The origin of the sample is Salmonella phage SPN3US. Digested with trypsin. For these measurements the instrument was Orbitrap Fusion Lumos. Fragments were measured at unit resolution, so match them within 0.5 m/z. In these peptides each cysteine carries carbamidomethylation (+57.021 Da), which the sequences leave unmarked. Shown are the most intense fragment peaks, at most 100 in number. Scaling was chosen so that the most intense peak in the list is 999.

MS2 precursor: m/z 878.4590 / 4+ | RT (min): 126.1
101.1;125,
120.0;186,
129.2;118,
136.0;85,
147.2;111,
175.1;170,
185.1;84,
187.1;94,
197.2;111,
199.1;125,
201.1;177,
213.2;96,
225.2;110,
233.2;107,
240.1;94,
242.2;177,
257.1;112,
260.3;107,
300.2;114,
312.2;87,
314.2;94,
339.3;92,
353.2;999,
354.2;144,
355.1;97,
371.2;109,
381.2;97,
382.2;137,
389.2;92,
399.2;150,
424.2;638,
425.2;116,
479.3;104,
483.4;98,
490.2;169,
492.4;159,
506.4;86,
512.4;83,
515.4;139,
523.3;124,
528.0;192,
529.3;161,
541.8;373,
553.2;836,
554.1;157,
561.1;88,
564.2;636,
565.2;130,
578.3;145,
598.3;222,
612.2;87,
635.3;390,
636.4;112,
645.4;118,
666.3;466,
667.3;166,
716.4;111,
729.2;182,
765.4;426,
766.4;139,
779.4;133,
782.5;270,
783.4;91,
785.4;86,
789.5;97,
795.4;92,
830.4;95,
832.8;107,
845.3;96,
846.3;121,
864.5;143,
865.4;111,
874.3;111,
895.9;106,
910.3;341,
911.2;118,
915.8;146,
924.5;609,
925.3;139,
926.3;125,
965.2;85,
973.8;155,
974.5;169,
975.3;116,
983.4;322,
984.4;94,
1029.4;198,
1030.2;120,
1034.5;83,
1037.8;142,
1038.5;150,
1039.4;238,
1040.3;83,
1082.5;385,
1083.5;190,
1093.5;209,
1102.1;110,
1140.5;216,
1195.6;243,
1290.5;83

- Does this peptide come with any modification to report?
  No modifications to list.

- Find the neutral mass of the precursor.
  3509.807 Da, i.e. (m/z − 1.00728) × 4.

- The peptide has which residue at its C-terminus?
  Lysine, written K.

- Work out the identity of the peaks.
  924.5 y17(2+) | 1082.5 b10 | 541.8 b10(2+) | 983.4 b9 | 1195.6 b11 | 598.3 b11(2+) | 1083.5 b10 M+1 | 120.0 Imm-F | 242.2 y2-18 | 490.2 y4 | 492.4 b9(2+) | 779.4 b7 | 300.2 b3 | 147.2 y1 | 716.4 y6 | 1102.1 y20(2+) | 371.2 y3-18 | 260.3 y2 | 895.9 y16(2+) | 984.4 b9 M+1 | 389.2 y3 | 136.0 Imm-Y | 185.1 b2

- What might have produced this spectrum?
  ALDHQDVFGVLLQQVGTTGEIHDYSALITELK
ID confidence: confident, 99%